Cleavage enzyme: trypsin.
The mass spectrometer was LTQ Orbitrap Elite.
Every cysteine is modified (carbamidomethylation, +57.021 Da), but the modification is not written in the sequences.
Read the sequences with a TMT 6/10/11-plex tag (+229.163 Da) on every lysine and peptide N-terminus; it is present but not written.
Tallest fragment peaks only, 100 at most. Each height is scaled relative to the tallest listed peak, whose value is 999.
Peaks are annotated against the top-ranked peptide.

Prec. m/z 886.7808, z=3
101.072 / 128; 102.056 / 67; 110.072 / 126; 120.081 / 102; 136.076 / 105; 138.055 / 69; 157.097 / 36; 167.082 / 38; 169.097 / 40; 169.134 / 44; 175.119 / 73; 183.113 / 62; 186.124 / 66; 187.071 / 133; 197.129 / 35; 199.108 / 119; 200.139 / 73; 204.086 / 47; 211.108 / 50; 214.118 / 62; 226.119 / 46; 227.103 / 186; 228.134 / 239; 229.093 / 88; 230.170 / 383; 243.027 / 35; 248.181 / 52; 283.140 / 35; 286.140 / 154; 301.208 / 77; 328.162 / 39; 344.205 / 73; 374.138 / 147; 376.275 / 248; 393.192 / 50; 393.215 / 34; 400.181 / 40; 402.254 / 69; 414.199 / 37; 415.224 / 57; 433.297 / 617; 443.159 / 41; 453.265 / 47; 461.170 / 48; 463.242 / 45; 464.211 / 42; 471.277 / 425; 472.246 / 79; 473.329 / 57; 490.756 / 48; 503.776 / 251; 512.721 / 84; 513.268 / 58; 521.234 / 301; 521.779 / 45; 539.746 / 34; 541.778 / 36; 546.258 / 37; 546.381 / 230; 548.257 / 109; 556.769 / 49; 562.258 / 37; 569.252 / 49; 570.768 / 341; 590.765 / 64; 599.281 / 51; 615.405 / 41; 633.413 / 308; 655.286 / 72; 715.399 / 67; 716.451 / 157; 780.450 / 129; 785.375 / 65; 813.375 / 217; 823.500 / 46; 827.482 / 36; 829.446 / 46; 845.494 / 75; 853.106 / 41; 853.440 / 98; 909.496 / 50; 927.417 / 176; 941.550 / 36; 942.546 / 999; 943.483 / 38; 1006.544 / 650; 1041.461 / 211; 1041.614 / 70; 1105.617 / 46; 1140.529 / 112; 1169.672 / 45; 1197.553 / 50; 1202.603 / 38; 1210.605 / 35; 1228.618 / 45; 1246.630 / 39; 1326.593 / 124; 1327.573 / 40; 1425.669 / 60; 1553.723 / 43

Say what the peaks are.
| m/z | ion |
|---|---|
| 101.072 | imm(Q) |
| 102.056 | imm(E) |
| 120.081 | imm(F) |
| 157.097 | VG internal |
| 169.134 | VP-28 internal |
| 186.124 | NV-28 internal |
| 187.071 | GE internal |
| 197.129 | VP internal |
| 199.108 | PE-28 internal |
| 200.139 | VQ-28 internal |
| 214.118 | NV internal |
| 227.103 | PE internal |
| 228.134 | VQ internal |
| 229.093 | NN internal |
| 230.170 | intact tag |
| 286.140 | VGE internal |
| 301.208 | b1 |
| 328.162 | NNV internal |
| 374.138 | PEM(+15.99) internal |
| 376.275 | y1 |
| 400.181 | NVGE internal |
| 402.254 | b2 |
| 414.199 | GEVQ internal |
| 433.297 | y2 |
| 461.170 | PEM(+15.99)S internal |
| 471.277 | b3-98 |
| 503.776 | y7^2+ |
| 546.381 | y3 |
| 569.252 | b3 |
| 615.405 | y4-18 |
| 633.413 | y4 |
| 715.399 | b5-98 |
| 716.451 | y5-64 |
| 780.450 | y5 |
| 785.375 | a5 |
| 813.375 | b5 |
| 829.446 | b6-98 |
| 845.494 | y6-64 |
| 909.496 | y6 |
| 927.417 | b6 |
| 942.546 | y7-64 |
| 943.483 | b7-98 |
| 1006.544 | y7 |
| 1041.461 | b7 |
| 1041.614 | y8-64 |
| 1105.617 | y8 |
| 1140.529 | b8 |
| 1169.672 | y9-64 |
| 1197.553 | b9 |
| 1228.618 | b10-98 |
| 1326.593 | b10 |
| 1425.669 | b11 |
| 1553.723 | b12 |

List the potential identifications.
{"ATS(+79.97)PFNNVGEVQVPEM(+15.99)SLGK": "secure"}

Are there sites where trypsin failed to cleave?
Count: 0.

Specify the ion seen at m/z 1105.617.
It is y8 at m/z 1105.617: the last 8 residues (VPEMSLGK), charge 1+.

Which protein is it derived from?
Lysine-rich nucleolar protein 1 (Knop1, A0A8I6AUQ0), residues 106 to 125; number of other genes with the same peptide: 1.

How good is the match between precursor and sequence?
The deviation from the calculated m/z of 886.7799 is +1.1 ppm.